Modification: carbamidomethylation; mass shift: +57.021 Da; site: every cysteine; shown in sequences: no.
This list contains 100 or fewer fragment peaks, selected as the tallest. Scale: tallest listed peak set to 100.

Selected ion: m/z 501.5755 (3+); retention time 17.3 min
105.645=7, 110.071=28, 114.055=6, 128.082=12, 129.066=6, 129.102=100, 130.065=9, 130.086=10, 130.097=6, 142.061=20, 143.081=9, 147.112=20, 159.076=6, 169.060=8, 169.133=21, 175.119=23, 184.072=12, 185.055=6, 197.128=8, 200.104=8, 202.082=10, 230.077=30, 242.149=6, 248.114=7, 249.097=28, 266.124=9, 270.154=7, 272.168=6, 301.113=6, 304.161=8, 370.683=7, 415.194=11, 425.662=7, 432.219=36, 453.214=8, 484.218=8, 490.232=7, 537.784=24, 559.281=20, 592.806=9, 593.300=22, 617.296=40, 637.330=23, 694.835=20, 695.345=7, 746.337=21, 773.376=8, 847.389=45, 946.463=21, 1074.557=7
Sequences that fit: {"NDAQKVTEGQQER": "high, 99%"}
Elemental formula: C59H99N21O25
Monoisotopic mass: 1501.7121 Da
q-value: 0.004
Observed mass: 1501.705 Da
Peak annotations:
| m/z | ion |
|---|---|
| 175.119 | y1 |
| 200.104 | int AQ |
| 202.082 | a2 |
| 230.077 | b2 |
| 301.113 | b3 |
| 304.161 | y2 |
| 370.683 | b7-NH3^2+ |
| 415.194 | y3-NH3 |
| 432.219 | y3 |
| 537.784 | y9^2+ |
| 592.806 | y10-H2O^2+ |
| 593.300 | y10-NH3^2+ |
| 617.296 | y5 |
| 637.330 | y11^2+ |
| 694.835 | y12^2+ |
| 746.337 | y6 |
| 847.389 | y7 |
| 946.463 | y8 |
| 1074.557 | y9 |

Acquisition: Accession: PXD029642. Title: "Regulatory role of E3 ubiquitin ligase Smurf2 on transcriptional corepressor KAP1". Sample organism: Homo sapiens. Recorded for this sample: strain: HEK293T; material: cells; genotype: FLAG-KAP1 overexpression. The peptides result from digestion with trypsin. Recorded with HCD fragmentation (instrument: Q Exactive).